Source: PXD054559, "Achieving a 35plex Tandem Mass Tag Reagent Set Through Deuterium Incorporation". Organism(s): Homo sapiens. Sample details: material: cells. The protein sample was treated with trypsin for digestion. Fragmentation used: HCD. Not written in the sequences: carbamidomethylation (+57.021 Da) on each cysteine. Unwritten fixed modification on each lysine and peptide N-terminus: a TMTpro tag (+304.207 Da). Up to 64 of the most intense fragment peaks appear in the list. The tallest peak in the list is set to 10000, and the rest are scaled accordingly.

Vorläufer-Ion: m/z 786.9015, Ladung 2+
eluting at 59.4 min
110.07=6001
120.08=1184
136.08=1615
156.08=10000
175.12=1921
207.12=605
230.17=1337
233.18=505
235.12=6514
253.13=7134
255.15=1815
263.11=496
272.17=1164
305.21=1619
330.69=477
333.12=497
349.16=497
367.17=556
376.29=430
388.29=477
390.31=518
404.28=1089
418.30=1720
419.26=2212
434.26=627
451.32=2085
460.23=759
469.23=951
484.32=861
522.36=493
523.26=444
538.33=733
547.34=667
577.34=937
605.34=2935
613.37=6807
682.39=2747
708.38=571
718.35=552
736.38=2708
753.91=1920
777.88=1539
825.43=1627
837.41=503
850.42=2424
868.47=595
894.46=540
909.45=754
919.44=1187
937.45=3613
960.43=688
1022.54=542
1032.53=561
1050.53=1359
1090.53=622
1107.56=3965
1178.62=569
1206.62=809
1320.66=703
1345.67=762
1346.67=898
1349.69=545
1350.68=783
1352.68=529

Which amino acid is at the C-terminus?
It is histidine (H).

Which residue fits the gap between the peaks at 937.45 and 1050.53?
Subtraction gives 113.08, which matches the residue mass of leucine or isoleucine (L/I) (113.08).

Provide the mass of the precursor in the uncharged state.
1571.788 Da, obtained as 2 × (m/z − 1.00728).

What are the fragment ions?
y1 +H = 156.08, y2 +P = 253.13, y3 +N = 367.17, y5 +GV = 523.26, b1 +N = 419.26, b2 +W = 605.34, b3 +M = 736.38, b4 +N = 850.42, b5 +S = 937.45, b6 +L = 1050.53, b7 +G = 1107.56, b8 +V = 1206.62, b9 +N = 1320.66, y2-H2O = 235.12, y3-H2O = 349.16, b5-H2O = 919.44, b6-H2O = 1032.53, b7-NH3 = 1090.53, a2 = 577.34, a3 = 708.38, a5 = 909.45, a6 = 1022.54, a8 = 1178.62, H immonium = 110.07, tag ion = 305.21

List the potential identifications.
NWMNSLGVNPH
Chance of being right: 0.99
Lower-ranked matches: none close

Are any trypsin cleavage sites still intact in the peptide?
None.

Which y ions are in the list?
y1, y2, y3 and y5.